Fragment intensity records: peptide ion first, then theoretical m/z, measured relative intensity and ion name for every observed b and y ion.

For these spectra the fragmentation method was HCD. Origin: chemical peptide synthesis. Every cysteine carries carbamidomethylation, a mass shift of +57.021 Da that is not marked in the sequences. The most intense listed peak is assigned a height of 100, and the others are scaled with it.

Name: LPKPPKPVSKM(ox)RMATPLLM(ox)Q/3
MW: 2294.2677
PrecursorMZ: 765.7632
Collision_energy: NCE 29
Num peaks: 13
147.076 97 y1
211.144 25 b2
294.112 71 y2
339.239 17 b3
407.196 17 y3
617.333 21 y5
718.380 9 y6
839.978 30 b15++
888.505 14 b16++
945.047 100 b17++
979.025 33 y17++
1001.589 85 b18++
1075.107 38 b19++

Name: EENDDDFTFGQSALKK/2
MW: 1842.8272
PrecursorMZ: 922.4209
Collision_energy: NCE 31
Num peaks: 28
147.113 30 y1
259.092 28 b2
275.208 44 y2
373.135 7 b3
388.292 21 y3
459.329 19 y4
488.162 8 b4
546.361 44 y5
563.816 7 y10++
603.189 10 b5
621.330 10 y11++
674.420 12 y6
678.843 18 y12++
718.216 16 b6
731.441 98 y7
736.357 9 y13++
793.378 65 y14++
857.900 10 y15++
865.285 8 b7
878.509 87 y8
966.332 8 b8
979.557 100 y9
1126.625 56 y10
1170.422 2 b10
1241.652 33 y11
1356.679 23 y12
1471.706 12 y13
1585.749 9 y14

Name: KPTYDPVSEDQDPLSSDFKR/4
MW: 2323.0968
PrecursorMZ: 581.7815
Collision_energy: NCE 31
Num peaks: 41
175.119 10 y1
225.645 1 y3++
226.155 5 b2
303.150 5 b5++
303.214 3 y2
317.175 1 y8+++
326.674 1 y5++
327.203 1 b3
351.676 23 b6++
370.190 4 y6++
398.203 1 y10+++
401.211 3 b7++
426.732 2 y7++
444.727 5 b8++
450.282 9 y3
475.259 48 y8++
490.266 6 b4
508.571 4 y13+++
532.772 17 y9++
565.309 5 y4
566.761 1 b10++
573.944 2 y15+++
596.801 14 y10++
605.293 99 b5
652.341 13 y5
654.315 42 y11++
702.346 77 b6
718.836 15 y12++
739.373 26 y6
762.352 100 y13++
801.414 26 b7
811.886 2 y14++
852.457 6 y7
860.413 1 y15++
888.446 5 b8
949.510 50 y8
1017.489 1 b9
1064.537 11 y9
1132.516 1 b10
1192.596 1 y10
1307.623 2 y11

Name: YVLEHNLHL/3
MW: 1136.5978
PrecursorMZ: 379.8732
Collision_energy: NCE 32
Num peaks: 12
132.102 20 y1
263.139 11 b2
269.161 100 y2
317.177 74 y5++
381.698 30 y6++
382.245 22 y3
438.240 31 y7++
487.775 10 y8++
496.288 45 y4
633.347 56 y5
762.389 36 y6
875.473 11 y7

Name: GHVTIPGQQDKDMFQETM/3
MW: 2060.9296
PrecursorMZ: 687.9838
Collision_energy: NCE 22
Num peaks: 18
150.058 46 y1
195.088 13 b2
251.106 78 y2
294.156 13 b3
380.149 15 y3
395.204 9 b4
395.714 6 b8++
508.207 8 y4
508.288 39 b5
517.257 7 b10++
605.341 14 b6
638.818 8 b12++
704.338 32 b13++
777.872 58 b14++
841.901 65 b15++
906.423 100 b16++
934.432 5 y16++
956.947 29 b17++

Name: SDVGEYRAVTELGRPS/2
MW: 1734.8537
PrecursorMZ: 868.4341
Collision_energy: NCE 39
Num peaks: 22
203.066 24 b2
203.103 91 y2
302.135 8 b3
359.156 10 b4
359.204 4 y3
416.225 10 y4
488.199 8 b5
529.309 27 y5
624.838 35 y11++
658.352 10 y6
717.870 4 y13++
759.400 27 y7
767.405 100 y14++
807.363 7 b7
824.918 18 y15++
858.468 18 y8
878.400 5 b8
929.505 39 y9
977.469 10 b9
1078.516 6 b10
1207.559 25 b11
1377.664 7 b13

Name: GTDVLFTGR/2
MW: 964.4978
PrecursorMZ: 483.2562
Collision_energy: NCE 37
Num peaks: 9
159.076 20 b2
175.119 59 y1
232.140 13 y2
274.103 37 b3
333.188 22 y3
480.257 91 y4
593.341 100 y5
692.409 27 y6
807.436 30 y7

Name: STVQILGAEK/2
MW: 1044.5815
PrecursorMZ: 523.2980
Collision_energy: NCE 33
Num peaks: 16
147.113 10 y1
189.087 47 b2
259.153 2 y5++
276.155 12 y2
288.155 5 b3
347.193 12 y3
379.724 3 y7++
404.214 69 y4
416.214 12 b4
429.258 5 y8++
517.298 78 y5
529.298 5 b5
630.382 100 y6
758.441 97 y7
857.509 66 y8
958.557 2 y9

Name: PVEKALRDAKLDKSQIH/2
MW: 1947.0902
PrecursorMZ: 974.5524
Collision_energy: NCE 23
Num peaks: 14
156.077 4 y1
269.161 2 y2
397.219 2 y3
484.251 7 y4
612.346 17 y5
727.373 4 y6
811.970 7 y14++
840.476 12 b15++
897.018 100 b16++
909.515 8 b8
1039.589 7 y9
1108.647 3 b10
1336.758 13 b12
1464.853 3 b13

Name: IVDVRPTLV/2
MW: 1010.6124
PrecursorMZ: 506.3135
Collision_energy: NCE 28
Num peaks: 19
118.086 6 y1
213.160 27 b2
231.170 3 y2
328.187 6 b3
332.218 1 y3
340.708 1 b6++
391.232 2 b7++
427.255 1 b4
429.271 3 y4
447.774 1 b8++
449.771 1 y8++
583.356 4 b5
585.372 6 y5
680.409 1 b6
684.440 20 y6
781.457 9 b7
799.467 100 y7
894.541 7 b8
898.536 19 y8

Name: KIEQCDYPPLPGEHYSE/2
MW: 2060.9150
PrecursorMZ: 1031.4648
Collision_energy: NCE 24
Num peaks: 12
371.229 5 b3
535.215 11 y4
774.345 26 b6
818.332 100 y7
832.891 28 b14++
914.422 34 b15++
937.408 50 b7
957.938 30 b16++
1028.468 9 y9
1125.521 60 y10
1244.598 43 b10
1288.584 9 y11

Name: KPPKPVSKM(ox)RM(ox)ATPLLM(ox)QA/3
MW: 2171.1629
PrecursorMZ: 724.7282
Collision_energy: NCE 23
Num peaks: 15
218.114 53 y2
226.155 17 b2
323.208 2 b3
365.149 46 y3
451.303 2 b4
478.233 14 y4
688.370 27 y6
692.384 7 b12++
742.907 39 b13++
847.976 39 b15++
861.441 5 y15++
904.518 95 b16++
974.015 29 y17++
978.036 100 b17++
1022.541 10 y18++